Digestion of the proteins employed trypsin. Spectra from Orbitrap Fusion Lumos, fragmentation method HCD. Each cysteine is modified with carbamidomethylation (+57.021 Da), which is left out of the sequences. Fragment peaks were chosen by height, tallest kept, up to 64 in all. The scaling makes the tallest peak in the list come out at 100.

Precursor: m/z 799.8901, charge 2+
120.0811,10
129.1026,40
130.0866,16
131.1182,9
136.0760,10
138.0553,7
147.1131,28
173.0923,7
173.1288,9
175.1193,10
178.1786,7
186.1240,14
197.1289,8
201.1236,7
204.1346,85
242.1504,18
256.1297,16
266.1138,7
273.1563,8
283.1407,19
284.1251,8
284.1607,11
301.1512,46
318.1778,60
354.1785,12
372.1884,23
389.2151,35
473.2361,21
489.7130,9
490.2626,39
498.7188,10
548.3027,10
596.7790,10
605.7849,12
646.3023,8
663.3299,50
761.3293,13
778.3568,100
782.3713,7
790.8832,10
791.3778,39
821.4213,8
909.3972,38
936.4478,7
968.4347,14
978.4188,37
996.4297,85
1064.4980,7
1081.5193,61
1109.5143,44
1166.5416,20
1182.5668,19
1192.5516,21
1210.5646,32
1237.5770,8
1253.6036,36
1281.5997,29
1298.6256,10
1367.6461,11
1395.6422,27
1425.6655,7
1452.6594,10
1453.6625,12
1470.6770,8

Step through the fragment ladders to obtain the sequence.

The precursor, m/z 799.8901 with charge state 2+, has neutral mass 1597.766 Da.

Start at 19.018 (water plus a proton) and follow the y series from the C-terminus:
y1 147.1131: +128.0953 = K
y2 204.1346: +57.0215 = G
y3 318.1778: +114.0432 = N
y4 389.2151: +71.0373 = A
y5 490.2626: +101.0475 = T
y? 821.4213: +331.1587 = an unread stretch
y? 936.4478: +115.0265 = D
Difference between MH+ and the last y ion: 662.33 = an unread stretch

From a start of one proton (1.007), the b ions read from the N-terminal end:
b? 548.3027: +547.2954 = an unread stretch
b? 663.3299: +115.0272 = D
b? 778.3568: +115.0269 = D
b? 909.3972: +131.0404 = M
b? 996.4297: +87.0325 = S
b? 1109.5143: +113.0846 = L/I
b? 1210.5646: +101.0503 = T
b? 1281.5997: +71.0351 = A
b? 1395.6422: +114.0425 = N
b? 1452.6594: +57.0172 = G
Taking water and the last b ion from MH+ leaves 128.10 = K

The steps fix <gap 547.2954>DDMSLTANGK, where a mass stands for residues that they leave open. Read L as L or I.

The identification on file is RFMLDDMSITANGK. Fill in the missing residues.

547.2954 = RFML (calculated 547.294)
The peptide's calculated mass is 1597.759 Da.

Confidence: 99%
Peak identities: y(1) at 147.1131 | y(2) at 204.1346 | y(3) at 318.1778 | y(4) at 389.2151 | y(5) at 490.2626 | y(8) at 821.4213 | y(9) at 936.4478 | b(4) at 548.3027 | b(5) at 663.3299 | b(6) at 778.3568 | b(7) at 909.3972 | b(8) at 996.4297 | b(8)²⁺ at 498.7188 | b(9) at 1109.5143 | b(10) at 1210.5646 | b(10)²⁺ at 605.7849 | b(11) at 1281.5997 | b(12) at 1395.6422 | b(13) at 1452.6594 | y(1)-H2O at 129.1026 | y(1)-NH3 at 130.0866 | y(2)-H2O at 186.1240 | y(3)-NH3 at 301.1512 | y(4)-NH3 at 372.1884 | y(5)-NH3 at 473.2361 | b(5)-NH3 at 646.3023 | b(6)-NH3 at 761.3293 | b(8)-H2O at 978.4188 | b(8)-H2O²⁺ at 489.7130 | b(10)-H2O at 1192.5516 | b(10)-H2O²⁺ at 596.7790 | a(8) at 968.4347 | a(9) at 1081.5193 | a(10) at 1182.5668 | a(11) at 1253.6036 | a(12) at 1367.6461 | p-H2O²⁺ at 790.8832 | p-NH3²⁺ at 791.3778 | int TA at 173.0923 | int SI-CO at 173.1288 | int SI at 201.1236 | immonium F at 120.0811 | b(13)+i at 1453.6625